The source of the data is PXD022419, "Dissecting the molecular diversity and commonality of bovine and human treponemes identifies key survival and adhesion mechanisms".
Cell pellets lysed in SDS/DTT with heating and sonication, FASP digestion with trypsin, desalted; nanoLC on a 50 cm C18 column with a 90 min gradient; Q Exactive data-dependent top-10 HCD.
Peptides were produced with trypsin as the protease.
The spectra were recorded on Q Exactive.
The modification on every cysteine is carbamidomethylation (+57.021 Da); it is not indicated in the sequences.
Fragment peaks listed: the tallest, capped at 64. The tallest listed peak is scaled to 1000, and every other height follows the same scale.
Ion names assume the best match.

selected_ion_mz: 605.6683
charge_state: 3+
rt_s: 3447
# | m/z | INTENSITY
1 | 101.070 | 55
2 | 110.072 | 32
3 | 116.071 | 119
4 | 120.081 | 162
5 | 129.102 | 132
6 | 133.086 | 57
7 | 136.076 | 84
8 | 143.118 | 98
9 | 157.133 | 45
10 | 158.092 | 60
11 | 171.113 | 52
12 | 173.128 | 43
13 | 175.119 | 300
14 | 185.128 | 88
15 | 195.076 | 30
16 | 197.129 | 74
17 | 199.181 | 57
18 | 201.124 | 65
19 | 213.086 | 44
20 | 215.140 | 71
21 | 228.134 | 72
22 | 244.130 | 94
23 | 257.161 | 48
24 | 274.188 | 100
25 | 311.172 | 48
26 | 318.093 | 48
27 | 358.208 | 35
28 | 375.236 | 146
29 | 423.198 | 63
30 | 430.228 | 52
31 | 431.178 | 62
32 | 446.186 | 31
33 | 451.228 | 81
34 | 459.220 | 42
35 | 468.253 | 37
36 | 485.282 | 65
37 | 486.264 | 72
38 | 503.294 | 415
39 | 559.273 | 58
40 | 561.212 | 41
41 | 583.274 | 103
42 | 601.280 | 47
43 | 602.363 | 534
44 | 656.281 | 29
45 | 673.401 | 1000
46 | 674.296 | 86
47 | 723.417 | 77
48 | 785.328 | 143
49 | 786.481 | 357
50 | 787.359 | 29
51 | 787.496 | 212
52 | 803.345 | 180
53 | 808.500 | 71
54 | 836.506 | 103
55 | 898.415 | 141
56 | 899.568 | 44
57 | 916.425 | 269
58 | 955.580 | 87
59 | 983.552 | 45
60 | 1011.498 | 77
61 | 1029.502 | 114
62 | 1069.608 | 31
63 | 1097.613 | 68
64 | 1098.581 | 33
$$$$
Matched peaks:
- 673.401: y6
- 602.363: y5
- 503.294: y4
- 786.481: y7
- 175.119: y1
- 916.425: b8
- 803.345: b7
- 375.236: y3
- 785.328: b7-H2O
- 898.415: b8-H2O
- 1029.502: b9
- 583.274: b5-H2O
- 274.188: y2
- 143.118: int AV-CO
- 244.130: int DK
- 185.128: int LA
- 1011.498: b9-H2O
- 228.134: int VQ
- 215.140: a2
- 201.124: int TV
- 485.282: y4-H2O
- 431.178: int DSDL
- 158.092: y1-NH3
- 101.070: imm. Q
- 171.113: int AV
- 257.161: y2-NH3
- 318.093: int DSD
- 601.280: b5
- 157.133: int LA-CO
- 899.568: y8
- 173.128: int TV-CO
- 358.208: y3-NH3
- 446.186: int DKDS
Assignment: EIDKDSDLLLAVQTVR [secure, 99%]
Chemical formula: C78H135N21O28
Precursor mass error: +2.5 ppm
Intensity explained: 70%
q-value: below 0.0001
From protein: ATP-binding cassette domain-containing protein (FUT82_12465, A0AAE6M8A9)
Protein positions: 367-382
Stretches of unproven order: E1-D5, S6-D7